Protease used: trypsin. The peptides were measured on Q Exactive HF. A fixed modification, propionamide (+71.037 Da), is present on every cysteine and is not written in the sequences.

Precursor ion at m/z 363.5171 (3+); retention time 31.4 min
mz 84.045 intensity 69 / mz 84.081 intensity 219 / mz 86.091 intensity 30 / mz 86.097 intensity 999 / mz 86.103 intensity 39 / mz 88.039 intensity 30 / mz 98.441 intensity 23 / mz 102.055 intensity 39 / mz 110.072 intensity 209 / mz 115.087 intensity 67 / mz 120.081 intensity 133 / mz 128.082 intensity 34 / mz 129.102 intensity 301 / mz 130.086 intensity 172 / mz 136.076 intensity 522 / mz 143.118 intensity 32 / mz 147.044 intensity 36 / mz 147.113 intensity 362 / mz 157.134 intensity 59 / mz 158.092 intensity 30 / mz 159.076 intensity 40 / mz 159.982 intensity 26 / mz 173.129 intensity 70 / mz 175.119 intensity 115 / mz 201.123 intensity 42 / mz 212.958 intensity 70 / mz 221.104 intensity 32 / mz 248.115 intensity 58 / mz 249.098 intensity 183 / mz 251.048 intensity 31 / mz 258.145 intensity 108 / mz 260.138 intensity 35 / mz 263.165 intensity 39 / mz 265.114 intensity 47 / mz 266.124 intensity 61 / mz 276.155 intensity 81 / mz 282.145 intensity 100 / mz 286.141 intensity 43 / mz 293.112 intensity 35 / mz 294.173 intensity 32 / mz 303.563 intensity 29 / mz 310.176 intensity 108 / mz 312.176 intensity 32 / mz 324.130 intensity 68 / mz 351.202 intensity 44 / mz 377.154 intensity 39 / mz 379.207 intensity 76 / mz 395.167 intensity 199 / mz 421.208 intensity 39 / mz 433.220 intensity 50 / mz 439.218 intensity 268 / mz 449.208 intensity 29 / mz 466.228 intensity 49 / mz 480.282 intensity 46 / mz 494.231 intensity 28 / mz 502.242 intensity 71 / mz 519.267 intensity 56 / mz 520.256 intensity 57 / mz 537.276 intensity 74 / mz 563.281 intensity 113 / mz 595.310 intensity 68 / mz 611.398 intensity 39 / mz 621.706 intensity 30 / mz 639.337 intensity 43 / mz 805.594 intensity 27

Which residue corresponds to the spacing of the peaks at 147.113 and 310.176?
The residue matching the gap of 163.063 is tyrosine (Y), residue mass 163.063.

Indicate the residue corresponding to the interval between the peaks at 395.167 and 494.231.
Spacing 99.064 -> valine (V), residue mass 99.068.

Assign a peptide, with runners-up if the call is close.
#1 HGEAVDGLYK, probability 99%

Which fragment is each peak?
84.05: imm E-H2O
84.08: imm K-NH3
86.10: imm L/I
88.04: imm D
102.06: imm E
110.07: imm H
129.10: y1-H2O
130.09: y1-NH3
136.08: imm Y
147.11: y1
286.14: int(AVD)
310.18: y2
324.13: b3
377.15: b4-H2O
395.17: b4
439.22: y8-NH3^2+
480.28: y4
494.23: b5
595.31: y5